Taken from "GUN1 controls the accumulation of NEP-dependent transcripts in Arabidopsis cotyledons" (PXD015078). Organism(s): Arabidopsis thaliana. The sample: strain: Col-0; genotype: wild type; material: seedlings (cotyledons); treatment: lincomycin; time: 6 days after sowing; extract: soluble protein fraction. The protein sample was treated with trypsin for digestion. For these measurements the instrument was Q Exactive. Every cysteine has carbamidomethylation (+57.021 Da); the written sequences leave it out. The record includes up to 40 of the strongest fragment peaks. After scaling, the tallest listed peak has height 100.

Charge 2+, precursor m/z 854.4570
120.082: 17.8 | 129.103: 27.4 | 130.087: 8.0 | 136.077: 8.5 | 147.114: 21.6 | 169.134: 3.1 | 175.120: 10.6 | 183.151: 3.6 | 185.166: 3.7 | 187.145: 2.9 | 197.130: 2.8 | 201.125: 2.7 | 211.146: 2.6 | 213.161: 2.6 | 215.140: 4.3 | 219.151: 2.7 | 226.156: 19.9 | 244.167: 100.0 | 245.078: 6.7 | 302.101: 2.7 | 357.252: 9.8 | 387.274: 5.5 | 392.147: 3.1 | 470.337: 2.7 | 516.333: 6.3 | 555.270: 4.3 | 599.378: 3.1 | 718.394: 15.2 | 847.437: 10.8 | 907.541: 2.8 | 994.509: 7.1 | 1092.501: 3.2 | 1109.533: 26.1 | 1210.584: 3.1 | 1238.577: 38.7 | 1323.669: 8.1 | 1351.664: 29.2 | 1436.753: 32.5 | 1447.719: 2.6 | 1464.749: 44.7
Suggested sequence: RVFISDEFDELLPK
How sure: 0.99
Next best: none in contention
Modified residues: none | Elemental formula: C79H122N18O24 | Error: +6.7 ppm | Share of listed intensity explained: 90% | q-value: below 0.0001
Fragment annotation:
147.11,y1
244.17,y2
357.25,y3
470.34,y4
599.38,y5
516.33,b4
718.39,b6
847.44,b7
994.51,b8
1109.53,b9
555.27,b9++
1238.58,b10
1351.66,b11
1464.75,b12
129.10,y1-H2O
130.09,y1-NH3
226.16,y2-H2O
1092.50,b9-NH3
1447.72,b12-NH3
1210.58,a10
1323.67,a11
1436.75,a12
183.15,internal LP-CO
201.13,internal IS
211.15,internal LP
245.08,internal DE
392.15,internal DEF
120.08,immonium F